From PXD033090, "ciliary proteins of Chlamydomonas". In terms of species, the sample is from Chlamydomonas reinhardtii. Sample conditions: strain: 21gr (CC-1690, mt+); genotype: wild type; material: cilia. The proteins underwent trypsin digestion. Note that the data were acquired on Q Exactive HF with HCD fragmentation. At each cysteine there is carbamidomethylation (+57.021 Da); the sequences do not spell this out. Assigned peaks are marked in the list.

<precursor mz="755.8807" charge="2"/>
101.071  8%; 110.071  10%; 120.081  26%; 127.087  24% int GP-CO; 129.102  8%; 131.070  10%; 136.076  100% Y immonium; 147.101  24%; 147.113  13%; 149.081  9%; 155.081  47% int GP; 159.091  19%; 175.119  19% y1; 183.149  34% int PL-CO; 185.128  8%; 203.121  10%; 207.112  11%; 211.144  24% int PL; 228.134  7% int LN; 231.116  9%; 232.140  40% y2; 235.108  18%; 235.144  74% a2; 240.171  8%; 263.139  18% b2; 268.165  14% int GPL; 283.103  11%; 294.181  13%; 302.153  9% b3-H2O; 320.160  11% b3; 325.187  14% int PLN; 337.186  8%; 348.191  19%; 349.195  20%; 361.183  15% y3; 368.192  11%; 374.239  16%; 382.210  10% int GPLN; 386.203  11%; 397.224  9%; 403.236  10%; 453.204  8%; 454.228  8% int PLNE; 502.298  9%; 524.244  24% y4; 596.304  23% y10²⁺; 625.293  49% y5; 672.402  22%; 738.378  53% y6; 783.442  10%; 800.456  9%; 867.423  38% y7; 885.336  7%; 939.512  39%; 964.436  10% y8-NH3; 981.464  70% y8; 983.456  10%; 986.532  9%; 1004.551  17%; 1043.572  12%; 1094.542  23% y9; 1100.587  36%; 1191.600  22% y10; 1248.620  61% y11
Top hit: VYGPLNELTYEGR
Confidence: 99%
Molecular formula: C68H103N17O22
Precursor mass error: +0.3 ppm
Matched intensity: 62%
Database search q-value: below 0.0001
From protein: Flagellar associated protein (CHLRE_03g145387v5, A0A2K3DV98)
Protein positions: 15-27
Organism: Chlamydomonas reinhardtii